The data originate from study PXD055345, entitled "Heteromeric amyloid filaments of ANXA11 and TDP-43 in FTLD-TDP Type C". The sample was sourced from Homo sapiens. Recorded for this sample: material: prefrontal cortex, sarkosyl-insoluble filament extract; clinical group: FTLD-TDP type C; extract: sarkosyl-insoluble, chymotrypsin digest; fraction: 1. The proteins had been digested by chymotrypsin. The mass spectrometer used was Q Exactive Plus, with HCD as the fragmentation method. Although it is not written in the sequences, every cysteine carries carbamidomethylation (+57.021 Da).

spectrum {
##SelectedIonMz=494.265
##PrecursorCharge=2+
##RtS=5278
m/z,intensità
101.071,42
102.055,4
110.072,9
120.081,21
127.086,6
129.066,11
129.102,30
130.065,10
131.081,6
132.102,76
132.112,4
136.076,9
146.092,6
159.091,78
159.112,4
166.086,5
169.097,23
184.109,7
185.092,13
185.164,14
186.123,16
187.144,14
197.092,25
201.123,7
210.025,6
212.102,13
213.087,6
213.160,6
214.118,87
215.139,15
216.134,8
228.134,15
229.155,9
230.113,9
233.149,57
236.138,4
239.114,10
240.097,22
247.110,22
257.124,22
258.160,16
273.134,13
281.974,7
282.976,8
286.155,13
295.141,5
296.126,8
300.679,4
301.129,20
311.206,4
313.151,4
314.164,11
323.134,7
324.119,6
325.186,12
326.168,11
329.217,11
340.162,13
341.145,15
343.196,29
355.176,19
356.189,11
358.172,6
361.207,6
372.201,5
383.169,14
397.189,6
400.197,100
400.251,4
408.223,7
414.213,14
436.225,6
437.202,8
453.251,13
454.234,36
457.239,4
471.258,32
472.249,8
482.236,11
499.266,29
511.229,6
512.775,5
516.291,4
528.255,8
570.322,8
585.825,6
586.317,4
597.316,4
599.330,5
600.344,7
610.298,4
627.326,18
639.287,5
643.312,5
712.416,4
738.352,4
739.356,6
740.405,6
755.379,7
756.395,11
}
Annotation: y1 (132.10), y2 (233.15), y3 (361.21), b2 (214.12), b3 (400.20), b4 (499.27), b5 (627.33), b6 (755.38), y2-H2O (215.14), y3-H2O (343.20), y4-H2O (471.26), y5-H2O (570.32), y6-H2O (756.40), b2-NH3 (197.09), b3-NH3 (383.17), b4-NH3 (482.24), b5-NH3 (610.30), b6-NH3 (738.35), a2 (186.12), a3 (372.20), a5 (599.33), int(QT-H2O) (212.10), int(VQ) (228.13), int(QT) (230.11), int(QQ) (257.12), int(WV-CO) (258.16), int(NW-CO) (273.13), int(WV) (286.16), int(NW) (301.13), int(QQT-H2O) (340.16), int(VQQ) (356.19), int(QQT) (358.17), int(WVQ) (414.21), int(VQQT) (457.24), int(NWVQ) (528.26), imm(Q) (101.07), imm(W) (159.09)
Putative peptide: VNWVQQTL
Certainty: 99%
Alternative assignments: -
Chemical formula: C45H70N12O13; Calculated mass: 986.5185 Da; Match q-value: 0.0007; Protein: Chymotrypsinogen A (P00766); Location: 235-242; Organism: Bos taurus; Precursor neutral mass: 986.515 Da; Stretches of unproven order: V1-N2